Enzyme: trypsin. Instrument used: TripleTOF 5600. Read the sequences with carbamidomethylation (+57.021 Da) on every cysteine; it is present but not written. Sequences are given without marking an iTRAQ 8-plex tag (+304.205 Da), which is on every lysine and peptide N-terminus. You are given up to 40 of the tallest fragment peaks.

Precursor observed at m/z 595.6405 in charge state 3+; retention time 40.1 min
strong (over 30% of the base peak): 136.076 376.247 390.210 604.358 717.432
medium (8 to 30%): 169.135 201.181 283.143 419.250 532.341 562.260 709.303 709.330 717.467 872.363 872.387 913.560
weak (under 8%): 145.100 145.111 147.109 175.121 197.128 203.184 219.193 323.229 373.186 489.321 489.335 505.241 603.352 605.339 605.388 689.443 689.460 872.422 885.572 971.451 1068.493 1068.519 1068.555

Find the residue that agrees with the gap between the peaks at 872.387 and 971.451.
The separation is 99.064, consistent with valine (V) at residue mass 99.068.

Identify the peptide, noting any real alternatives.
ALDLPVYFGDAGSR - almost certain, 99%

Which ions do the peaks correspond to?
604.358 [b3], 390.210 [y4], 717.432 [b4], 376.247 [b1], 136.076 [Imm-Y], 562.260 [y6], 872.387 [y8], 709.330 [y7], 169.135 [int PV-CO], 913.560 [b6], 489.335 [b2], 971.451 [y9], 175.121 [y1], 197.128 [int PV], 505.241 [y5], 885.572 [a6], 373.186 [y4-NH3], 1068.519 [y10]

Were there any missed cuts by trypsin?
None.